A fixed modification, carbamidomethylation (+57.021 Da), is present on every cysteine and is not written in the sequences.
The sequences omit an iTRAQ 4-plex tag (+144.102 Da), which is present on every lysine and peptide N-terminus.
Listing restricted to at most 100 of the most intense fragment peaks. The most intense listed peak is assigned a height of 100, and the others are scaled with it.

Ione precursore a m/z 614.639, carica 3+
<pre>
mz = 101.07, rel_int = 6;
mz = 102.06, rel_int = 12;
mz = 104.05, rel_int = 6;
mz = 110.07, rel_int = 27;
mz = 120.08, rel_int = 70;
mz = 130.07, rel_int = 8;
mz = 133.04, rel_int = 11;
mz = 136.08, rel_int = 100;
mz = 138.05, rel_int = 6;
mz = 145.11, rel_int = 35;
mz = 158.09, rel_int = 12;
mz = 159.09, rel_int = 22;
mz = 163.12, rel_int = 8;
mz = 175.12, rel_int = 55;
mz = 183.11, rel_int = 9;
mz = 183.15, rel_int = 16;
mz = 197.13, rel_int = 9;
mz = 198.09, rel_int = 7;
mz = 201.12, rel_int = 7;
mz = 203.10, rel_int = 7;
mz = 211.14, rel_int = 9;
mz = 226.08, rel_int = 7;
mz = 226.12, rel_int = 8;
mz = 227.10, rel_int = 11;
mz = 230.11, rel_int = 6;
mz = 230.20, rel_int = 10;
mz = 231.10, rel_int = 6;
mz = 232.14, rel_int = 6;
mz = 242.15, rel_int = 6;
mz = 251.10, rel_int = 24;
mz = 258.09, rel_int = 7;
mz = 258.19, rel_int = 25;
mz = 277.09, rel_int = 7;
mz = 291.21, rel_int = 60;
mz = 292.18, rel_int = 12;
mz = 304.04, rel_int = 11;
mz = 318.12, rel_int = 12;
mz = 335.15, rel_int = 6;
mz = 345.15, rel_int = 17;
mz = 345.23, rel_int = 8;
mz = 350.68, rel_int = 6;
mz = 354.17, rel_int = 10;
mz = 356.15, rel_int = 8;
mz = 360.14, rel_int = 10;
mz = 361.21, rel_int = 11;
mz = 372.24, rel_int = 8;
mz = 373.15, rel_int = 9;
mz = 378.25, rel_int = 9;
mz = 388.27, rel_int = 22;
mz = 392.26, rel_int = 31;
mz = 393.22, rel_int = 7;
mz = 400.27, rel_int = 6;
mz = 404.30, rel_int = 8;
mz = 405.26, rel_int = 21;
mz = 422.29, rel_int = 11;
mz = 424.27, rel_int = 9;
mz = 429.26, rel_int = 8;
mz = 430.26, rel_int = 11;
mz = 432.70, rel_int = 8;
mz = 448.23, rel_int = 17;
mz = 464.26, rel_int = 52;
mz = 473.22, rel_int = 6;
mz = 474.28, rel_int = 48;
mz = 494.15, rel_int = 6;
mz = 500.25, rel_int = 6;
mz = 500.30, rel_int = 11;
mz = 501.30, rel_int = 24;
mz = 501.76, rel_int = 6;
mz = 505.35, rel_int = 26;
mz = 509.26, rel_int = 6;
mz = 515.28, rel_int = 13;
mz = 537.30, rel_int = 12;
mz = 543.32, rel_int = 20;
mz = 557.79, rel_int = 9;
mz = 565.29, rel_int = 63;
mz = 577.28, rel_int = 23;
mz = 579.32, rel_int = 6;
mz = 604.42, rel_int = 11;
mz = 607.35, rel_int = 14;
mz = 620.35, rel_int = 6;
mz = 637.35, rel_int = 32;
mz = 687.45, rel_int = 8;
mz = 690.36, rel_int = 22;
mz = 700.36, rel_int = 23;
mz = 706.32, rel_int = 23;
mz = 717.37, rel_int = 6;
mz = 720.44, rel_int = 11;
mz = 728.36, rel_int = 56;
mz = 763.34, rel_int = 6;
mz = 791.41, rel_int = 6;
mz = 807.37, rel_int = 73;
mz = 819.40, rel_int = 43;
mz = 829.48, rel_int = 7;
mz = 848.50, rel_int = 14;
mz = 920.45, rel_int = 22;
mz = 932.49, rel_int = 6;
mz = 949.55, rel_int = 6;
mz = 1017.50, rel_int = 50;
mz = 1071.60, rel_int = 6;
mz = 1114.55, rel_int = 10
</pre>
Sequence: FLCYPPITEELCR
Probability correct: 99%
Close rivals: none
Modifications: only the fixed ones | Formula: C80[13C]3H128N19[15N]O23S2 | Share of listed intensity explained: 44% | Backbone bonds with an ion: 12 of 12 | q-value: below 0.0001 | Protein match: Lamin tail domain-containing protein 2 (Lmntd2, Q0VET5) | Position in protein: 650-662 | Organism: Mus musculus | Precursor neutral mass: 1840.895 Da | Residues the ladder does not order: none
Explained peaks: 136.08 -> imm. Y | 807.37 -> y6 | 120.08 -> imm. F | 565.29 -> b3 | 728.36 -> b4 | 175.12 -> y1 | 1017.50 -> y8 | 145.11 -> intact tag | 700.36 -> a4 | 706.32 -> y5 | 577.28 -> y4 | 920.45 -> y7 | 405.26 -> b2 | 448.23 -> y3 | 537.30 -> a3 | 292.18 -> b1 | 318.12 -> y2-NH3 | 102.06 -> imm. E | 158.09 -> y1-NH3 | 133.04 -> imm. C(cam) | 1114.55 -> y9 | 360.14 -> int TEE | 557.79 -> y9++ | 473.22 -> int ITEE | 509.26 -> y8++ | 335.15 -> y2 | 500.25 -> y8-H2O++

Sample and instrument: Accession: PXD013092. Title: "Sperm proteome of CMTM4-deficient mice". Species sampled: Mus musculus. Conditions of this sample: material: sperm; itraq mix: Cmtm4 knockout and wild type. Protein digestion was performed with trypsin. The spectra were recorded on Q Exactive.